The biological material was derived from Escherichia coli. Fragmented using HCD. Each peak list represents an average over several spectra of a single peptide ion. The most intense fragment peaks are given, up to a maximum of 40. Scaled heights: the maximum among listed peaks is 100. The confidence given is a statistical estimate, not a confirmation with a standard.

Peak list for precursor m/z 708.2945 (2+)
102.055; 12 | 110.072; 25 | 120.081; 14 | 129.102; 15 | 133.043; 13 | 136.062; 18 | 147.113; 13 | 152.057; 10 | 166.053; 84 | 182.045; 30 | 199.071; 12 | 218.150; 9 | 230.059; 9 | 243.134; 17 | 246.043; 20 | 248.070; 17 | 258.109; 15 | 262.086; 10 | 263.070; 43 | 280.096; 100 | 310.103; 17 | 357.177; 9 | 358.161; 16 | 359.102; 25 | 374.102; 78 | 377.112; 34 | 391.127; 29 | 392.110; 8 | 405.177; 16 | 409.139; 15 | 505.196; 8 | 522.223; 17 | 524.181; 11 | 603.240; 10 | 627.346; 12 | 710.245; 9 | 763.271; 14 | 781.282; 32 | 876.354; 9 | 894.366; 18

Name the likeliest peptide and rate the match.
* C[+57.0215]SEFGEAIIENM[+15.9949] (99%)

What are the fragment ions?
280.096 (y2), 166.053 (y1), 263.070 (y2-NH3), 377.112 (b3), 781.282 (b7), 391.127 (y3-H2O), 359.102 (b3-H2O), 894.366 (b8), 522.223 (y4), 248.070 (b2), 243.134 (IE internal), 405.177 (FGEA internal), 409.139 (y3), 258.109 (GEA internal), 120.081 (Imm-F), 763.271 (b7-H2O), 133.043 (a1), 102.055 (Imm-E), 524.181 (b4), 262.086 (y2-H2O), 710.245 (b6), 876.354 (b8-H2O), 230.059 (b2-H2O), 357.177 (IEN internal), 392.110 (y3-NH3), 505.196 (y4-NH3)

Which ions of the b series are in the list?
b2, b3, b4, b6, b7 and b8.

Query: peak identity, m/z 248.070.
At m/z 248.070: b2, corresponding to the first 2 residues (CS), charge 1+.

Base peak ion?
Ion: y2. m/z: 280.096. Corresponds to the last 2 residues (NM), charge 1+.